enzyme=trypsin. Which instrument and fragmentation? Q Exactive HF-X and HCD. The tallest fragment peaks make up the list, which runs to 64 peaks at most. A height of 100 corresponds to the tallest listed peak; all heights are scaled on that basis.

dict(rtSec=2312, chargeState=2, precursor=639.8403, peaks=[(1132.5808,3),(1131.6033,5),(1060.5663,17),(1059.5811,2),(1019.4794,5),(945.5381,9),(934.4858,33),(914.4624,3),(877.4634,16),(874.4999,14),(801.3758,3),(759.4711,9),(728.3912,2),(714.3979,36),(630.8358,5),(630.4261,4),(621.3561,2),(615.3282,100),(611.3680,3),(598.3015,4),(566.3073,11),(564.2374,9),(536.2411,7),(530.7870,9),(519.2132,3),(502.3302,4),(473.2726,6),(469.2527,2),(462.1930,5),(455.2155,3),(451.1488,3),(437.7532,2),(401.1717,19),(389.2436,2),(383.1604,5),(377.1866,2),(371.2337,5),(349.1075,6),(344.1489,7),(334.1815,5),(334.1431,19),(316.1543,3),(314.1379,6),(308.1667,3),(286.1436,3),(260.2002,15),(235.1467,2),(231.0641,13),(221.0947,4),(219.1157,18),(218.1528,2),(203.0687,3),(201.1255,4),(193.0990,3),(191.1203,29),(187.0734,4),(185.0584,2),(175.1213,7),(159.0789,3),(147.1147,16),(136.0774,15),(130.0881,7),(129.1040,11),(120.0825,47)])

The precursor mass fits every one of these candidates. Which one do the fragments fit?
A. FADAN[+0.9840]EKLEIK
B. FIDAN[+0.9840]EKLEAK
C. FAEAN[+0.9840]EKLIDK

Answer: A, FADAN[+0.9840]EKLEIK.

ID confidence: 0.99
Fragment ions:
120.0825	Imm-F
129.1040	y1-H2O
130.0881	y1-NH3
147.1147	y1
159.0789	int(AD-CO)
187.0734	int(AD)
191.1203	a2
219.1157	b2
260.2002	y2
334.1431	b3
371.2337	y3-H2O
389.2436	y3
437.7532	y7++
473.2726	y8++
502.3302	y4
530.7870	y9++
566.3073	y10++
630.4261	y5
630.8358	prec-H2O++
759.4711	y6
874.4999	y7
945.5381	y8
1019.4794	b9
1060.5663	y9
1131.6033	y10